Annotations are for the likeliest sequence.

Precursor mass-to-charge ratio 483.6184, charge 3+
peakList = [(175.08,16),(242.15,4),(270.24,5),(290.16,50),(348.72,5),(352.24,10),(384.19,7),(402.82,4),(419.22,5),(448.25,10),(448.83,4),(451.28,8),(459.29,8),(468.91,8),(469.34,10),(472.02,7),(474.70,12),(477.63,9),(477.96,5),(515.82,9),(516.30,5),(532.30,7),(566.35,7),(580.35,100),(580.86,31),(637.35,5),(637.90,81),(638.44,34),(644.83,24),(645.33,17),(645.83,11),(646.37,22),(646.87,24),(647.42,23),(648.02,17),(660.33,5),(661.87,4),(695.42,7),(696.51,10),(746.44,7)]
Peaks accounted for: 175.08 = y1+ | 290.16 = y2+ | 419.22 = y3+ | 532.30 = y4+ | 645.33 = y5+ | 746.44 = y6+ | 352.24 = b3++ | 402.82 = b4++ | 459.29 = b5++ | 515.82 = b6++ | 580.35 = b7++ | 637.90 = b8++ | 477.63 = prec-H2O+++
Peptide call: [TMTpro]-RLETLLEDR
Probability: 0.99
Formula: C56[13C]7H110N16[15N]2O20
Theoretical neutral mass: 1447.8319 Da
Explained intensity: 50%
Bonds covered: 6 of 8
Organism: Streptomyces formicae
Measured neutral mass: 1447.833 Da
Residues the ladder does not order: R1-E3

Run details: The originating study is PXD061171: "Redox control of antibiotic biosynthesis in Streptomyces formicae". Biological source: Streptomyces formicae. Sample details: material: whole-cell biomass; medium: SFM agar; time: 5 days growth. Digest: trypsin. Fragment spectra were generated by CID and measured on Orbitrap Eclipse. Low-resolution MS/MS; allow 0.5 m/z on fragment masses.